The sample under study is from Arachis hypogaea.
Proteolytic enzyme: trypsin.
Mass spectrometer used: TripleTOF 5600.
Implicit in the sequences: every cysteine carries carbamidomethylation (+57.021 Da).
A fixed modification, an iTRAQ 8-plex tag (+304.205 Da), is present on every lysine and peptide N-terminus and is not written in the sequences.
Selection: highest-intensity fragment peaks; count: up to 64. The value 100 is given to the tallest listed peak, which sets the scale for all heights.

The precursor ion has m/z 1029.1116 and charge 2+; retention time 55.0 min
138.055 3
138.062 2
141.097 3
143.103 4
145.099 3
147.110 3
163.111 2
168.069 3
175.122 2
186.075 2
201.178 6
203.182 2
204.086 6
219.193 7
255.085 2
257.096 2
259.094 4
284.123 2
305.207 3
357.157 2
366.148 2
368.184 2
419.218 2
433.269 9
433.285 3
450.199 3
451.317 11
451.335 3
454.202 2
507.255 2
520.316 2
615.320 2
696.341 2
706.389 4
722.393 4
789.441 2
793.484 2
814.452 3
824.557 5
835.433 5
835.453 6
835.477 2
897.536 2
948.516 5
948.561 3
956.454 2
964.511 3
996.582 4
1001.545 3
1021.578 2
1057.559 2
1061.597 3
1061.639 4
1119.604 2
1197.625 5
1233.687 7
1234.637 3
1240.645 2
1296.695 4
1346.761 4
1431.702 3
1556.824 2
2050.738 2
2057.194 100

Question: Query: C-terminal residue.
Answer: Lysine, written K.

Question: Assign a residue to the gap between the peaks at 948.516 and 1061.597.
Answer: A gap of 113.081 fits leucine or isoleucine (L/I), residue mass 113.084.

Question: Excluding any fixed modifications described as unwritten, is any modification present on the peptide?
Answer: None.

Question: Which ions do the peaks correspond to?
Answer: [(451.317, "y1 +K"), (824.557, "y4 +LLF"), (433.269, "b1 +Q"), (835.453, "b5"), (948.516, "b6 +L"), (1061.597, "b7 +L"), (1233.687, "b9 +GD"), (1346.761, "b10 +L")]

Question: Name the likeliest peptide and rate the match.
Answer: {"QSSVELLGDLLFK": "99%"}